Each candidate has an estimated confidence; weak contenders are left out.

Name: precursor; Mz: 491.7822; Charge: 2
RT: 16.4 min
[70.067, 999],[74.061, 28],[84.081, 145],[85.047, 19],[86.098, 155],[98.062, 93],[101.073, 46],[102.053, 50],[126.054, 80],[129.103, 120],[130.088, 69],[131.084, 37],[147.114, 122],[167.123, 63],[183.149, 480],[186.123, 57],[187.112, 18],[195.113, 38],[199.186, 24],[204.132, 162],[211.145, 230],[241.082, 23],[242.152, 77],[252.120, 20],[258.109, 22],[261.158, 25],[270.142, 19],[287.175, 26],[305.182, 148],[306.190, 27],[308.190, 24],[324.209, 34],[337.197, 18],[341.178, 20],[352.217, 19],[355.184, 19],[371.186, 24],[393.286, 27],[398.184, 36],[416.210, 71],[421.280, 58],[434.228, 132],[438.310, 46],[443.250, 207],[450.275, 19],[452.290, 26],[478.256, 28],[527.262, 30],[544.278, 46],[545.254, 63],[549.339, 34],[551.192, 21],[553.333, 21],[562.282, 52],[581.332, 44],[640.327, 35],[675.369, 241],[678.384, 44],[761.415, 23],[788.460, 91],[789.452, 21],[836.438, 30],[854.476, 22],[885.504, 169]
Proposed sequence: PPILQETGK
Probability correct: 99%
PTMs: none
Elemental formula: C44H75N11O14
Calculated mass: 981.5495 Da
Mass error: +0.4 ppm
Bond coverage: 8 of 8
Protein: Citrate synthase (410059, A0A7M7R5Z7)
Location: 384-392
Taxon: Apis mellifera
Neutral mass: 981.550 Da
Peptide ends: one end was not made by the enzyme
Peaks accounted for: 147.114 y1; 204.132 y2; 305.182 y3; 434.228 y4; 562.282 y5; 675.369 y6; 788.460 y7; 885.504 y8; 443.250 y8++; 195.113 b2; 308.190 b3; 421.280 b4; 549.339 b5; 678.384 b6; 836.438 b8; 129.103 y1-H2O; 130.088 y1-NH3; 186.123 y2-H2O; 187.112 y2-NH3; 287.175 y3-H2O; 416.210 y4-H2O; 544.278 y5-H2O; 545.254 y5-NH3; 761.415 b7-H2O; 393.286 a4; 183.149 internal PI-CO; 211.145 internal PI; 242.152 internal LQ; 258.109 internal QE; 452.290 internal PILQ; 581.332 internal PILQE; 70.067 imm P; 74.061 imm T; 84.081 imm K-NH3; 86.098 imm L/I; 101.073 imm Q; 102.053 imm E; 306.190 y3 13C; 789.452 y7 13C

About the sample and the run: The sample is from Apis mellifera. Experimental condition: material: sperm; time: adult male, 2-3 weeks after emergence; method: MudPIT, strong cation exchange then C18, Agilent QTOF. Proteolysis was carried out with trypsin.